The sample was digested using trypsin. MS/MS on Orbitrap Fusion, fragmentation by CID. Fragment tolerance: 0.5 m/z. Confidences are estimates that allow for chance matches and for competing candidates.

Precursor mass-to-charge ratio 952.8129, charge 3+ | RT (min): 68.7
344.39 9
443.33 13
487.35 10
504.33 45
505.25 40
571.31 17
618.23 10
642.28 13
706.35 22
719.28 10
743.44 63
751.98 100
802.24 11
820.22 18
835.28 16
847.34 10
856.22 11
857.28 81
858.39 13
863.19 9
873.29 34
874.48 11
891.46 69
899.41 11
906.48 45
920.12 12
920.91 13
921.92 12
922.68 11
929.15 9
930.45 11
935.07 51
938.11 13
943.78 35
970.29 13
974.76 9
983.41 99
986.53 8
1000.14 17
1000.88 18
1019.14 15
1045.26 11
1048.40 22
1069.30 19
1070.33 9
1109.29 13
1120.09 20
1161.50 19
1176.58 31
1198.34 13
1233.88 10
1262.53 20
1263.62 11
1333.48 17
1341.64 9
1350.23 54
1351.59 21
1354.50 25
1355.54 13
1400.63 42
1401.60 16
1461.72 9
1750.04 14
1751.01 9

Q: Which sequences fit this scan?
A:
1. (tmt)-C(cam)DITTAPGPPDQC(cam)K(tmt)PPQVTC(cam)R | 99%

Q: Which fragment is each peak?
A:
618.23 → b3+
719.28 → b4+
751.98 → y10++
802.24 → b5-H2O+
820.22 → b5+
857.28 → y7+
858.39 → y7+ M+1
873.29 → b6-H2O+
874.48 → b6-H2O+ M+1
891.46 → b6+
906.48 → y13++
935.07 → y14++
970.29 → b7-H2O+
983.41 → y15++
1000.88 → b14++
1019.14 → y16++
1045.26 → b8+
1069.30 → y17++
1120.09 → y18++
1161.50 → b17++
1176.58 → y19++
1233.88 → y20++
1341.64 → b20++
1354.50 → b11+
1355.54 → b11+ M+1

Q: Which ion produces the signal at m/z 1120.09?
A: m/z 1120.09 corresponds to y18++, i.e. the last 18 residues (TTAPGPPDQCKPPQVTCR), charge 2+.

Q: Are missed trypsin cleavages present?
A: Missed sites: 0.

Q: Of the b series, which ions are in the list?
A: b3, b4, b5, b6, b8, b11, b14, b17 and b20.

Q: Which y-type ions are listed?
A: y7, y10, y13, y14, y15, y16, y17, y18, y19 and y20.